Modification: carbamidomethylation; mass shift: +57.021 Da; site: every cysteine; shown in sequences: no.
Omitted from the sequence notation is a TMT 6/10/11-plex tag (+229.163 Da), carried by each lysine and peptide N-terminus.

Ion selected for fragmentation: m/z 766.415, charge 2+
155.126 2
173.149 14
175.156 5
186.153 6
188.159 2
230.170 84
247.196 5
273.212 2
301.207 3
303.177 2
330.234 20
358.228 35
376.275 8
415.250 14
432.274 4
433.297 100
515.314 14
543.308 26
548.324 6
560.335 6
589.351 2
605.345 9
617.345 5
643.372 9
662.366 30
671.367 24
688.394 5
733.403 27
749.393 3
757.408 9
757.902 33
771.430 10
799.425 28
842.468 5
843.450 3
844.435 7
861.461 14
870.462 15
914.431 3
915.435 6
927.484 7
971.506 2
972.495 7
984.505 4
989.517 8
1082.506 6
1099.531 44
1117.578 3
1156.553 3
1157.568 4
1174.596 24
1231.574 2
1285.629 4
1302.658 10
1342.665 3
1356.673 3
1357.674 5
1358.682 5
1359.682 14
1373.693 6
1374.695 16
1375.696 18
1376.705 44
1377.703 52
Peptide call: QGQQQAGGDGK
Reliability: almost certain
Elemental formula: C57[13C]8H108N18[15N]2O22; Calculated monoisotopic mass: 1530.8156 Da; Explained intensity: 71%; Measured neutral mass: 1530.815 Da; Residues the ladder does not order: none
Assignments: whole tag = 230.17 | a1 = 330.23 | b1 = 358.23 | y1 = 376.28 | b2 = 415.25 | y2 = 433.30 | a3 = 515.31 | b3 = 543.31 | y3 = 548.32 | y4 = 605.35 | a4 = 643.37 | y5 = 662.37 | b4 = 671.37 | y6 = 733.40 | parent-H2O 2+ = 757.41 | parent-NH3 2+ = 757.90 | a5 = 771.43 | b5 = 799.43 | a6 = 842.47 | y7-H2O = 843.45 | y7-NH3 = 844.44 | y7 = 861.46 | b6 = 870.46 | b7 = 927.48 | y8-H2O = 971.51 | y8-NH3 = 972.50 | b8 = 984.51 | y8 = 989.52 | b9-NH3 = 1082.51 | b9 = 1099.53 | y9 = 1117.58 | b10 = 1156.55 | y10-NH3 = 1157.57 | y10 = 1174.60

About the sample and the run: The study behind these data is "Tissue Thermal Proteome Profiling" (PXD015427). Sampled organism(s): Rattus norvegicus. The sample was digested using trypsin. Fragmentation was carried out by HCD, with Q Exactive as the instrument.